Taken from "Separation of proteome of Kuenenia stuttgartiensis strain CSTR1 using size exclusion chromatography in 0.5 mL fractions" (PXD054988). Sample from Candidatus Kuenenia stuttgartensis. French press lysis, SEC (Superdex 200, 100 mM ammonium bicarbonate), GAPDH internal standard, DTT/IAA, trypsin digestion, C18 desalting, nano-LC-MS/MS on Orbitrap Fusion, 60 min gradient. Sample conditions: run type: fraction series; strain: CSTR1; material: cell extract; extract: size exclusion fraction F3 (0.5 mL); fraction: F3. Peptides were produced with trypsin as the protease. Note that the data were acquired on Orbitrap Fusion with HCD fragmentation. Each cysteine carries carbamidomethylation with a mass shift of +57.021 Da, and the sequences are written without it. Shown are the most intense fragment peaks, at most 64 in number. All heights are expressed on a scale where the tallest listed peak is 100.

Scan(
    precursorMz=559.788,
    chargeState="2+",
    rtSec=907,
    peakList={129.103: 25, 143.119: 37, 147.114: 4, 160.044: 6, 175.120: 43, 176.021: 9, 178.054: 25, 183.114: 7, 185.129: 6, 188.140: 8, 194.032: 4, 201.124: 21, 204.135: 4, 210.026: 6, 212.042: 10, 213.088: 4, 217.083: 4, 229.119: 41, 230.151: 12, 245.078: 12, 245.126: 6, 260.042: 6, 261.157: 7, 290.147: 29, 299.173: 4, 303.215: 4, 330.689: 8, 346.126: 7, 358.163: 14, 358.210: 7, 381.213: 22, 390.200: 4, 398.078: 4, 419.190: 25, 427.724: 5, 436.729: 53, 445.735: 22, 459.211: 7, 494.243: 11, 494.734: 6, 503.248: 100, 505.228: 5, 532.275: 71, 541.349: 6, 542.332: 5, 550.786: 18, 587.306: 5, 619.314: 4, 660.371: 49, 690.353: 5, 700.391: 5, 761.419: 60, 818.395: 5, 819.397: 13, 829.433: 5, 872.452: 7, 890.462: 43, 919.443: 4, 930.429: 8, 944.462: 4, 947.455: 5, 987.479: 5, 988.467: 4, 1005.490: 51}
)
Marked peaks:
- 175.120: y1 +R
- 290.147: y2 +D
- 419.190: y3 +E
- 532.275: y4 +L
- 660.371: y5 +K
- 330.689: y5++
- 761.419: y6 +T
- 381.213: y6++
- 890.462: y7 +E
- 445.735: y7++
- 1005.490: y8 +D
- 503.248: y8++
- 229.119: b2 +ID
- 358.163: b3 +E
- 459.211: b4 +T
- 587.306: b5 +K
- 700.391: b6 +L
- 829.433: b7 +E
- 944.462: b8 +D
- 872.452: y7-H2O
- 436.729: y7-H2O++
- 987.479: y8-H2O
- 988.467: y8-NH3
- 494.243: y8-H2O++
- 494.734: y8-NH3++
- 201.124: a2
- 550.786: precursor-H2O++
- 217.083: internal-DE-CO
- 230.151: internal-TK
- 245.078: internal-DE
- 346.126: internal-DET
Ranked matches:
- IDETKLEDR (high)
Elemental formula: C46H79N13O19
Intensity explained: 75%
Backbone bonds with an ion: 8 of 8
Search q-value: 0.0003
Residues the ladder does not order: none